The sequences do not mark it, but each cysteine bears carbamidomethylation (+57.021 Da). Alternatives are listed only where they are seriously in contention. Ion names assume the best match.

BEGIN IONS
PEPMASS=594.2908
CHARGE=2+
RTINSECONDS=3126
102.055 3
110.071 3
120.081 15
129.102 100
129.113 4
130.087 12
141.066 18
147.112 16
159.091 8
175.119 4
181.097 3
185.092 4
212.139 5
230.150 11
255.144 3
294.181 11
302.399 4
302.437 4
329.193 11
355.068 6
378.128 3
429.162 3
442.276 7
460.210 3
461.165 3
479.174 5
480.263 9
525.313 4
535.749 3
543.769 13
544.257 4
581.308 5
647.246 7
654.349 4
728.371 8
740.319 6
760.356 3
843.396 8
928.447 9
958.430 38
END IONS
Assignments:
mz,ion
120.081,imm. F
129.102,y1-H2O
130.087,y1-NH3
147.112,y1
159.091,imm. W
212.139,b2-H2O
230.150,b2
294.181,y2
378.128,internal-N[+0.9840]DF
460.210,b4
479.174,internal-N[+0.9840]DFT
480.263,y3
543.769,y8++
581.308,y4
728.371,y5
843.396,y6
958.430,y7
Sequence: TKN[+0.9840]DFTWFK, 99%
Modified residues: deamidation on N3 | Formula: C57H78N12O16 | Calculated monoisotopic mass: 1186.5659 Da | Share of listed intensity explained: 69% | Backbone bonds with an ion: 8 of 8 | Organism: Homo sapiens | Stretches of unproven order: none

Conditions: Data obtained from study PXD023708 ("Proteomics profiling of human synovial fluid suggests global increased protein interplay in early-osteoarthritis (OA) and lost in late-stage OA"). Species sampled: Homo sapiens. Sample details: material: synovial fluid; clinical group: knee osteoarthritis. Digested with trypsin. Acquired on Q Exactive HF-X with HCD.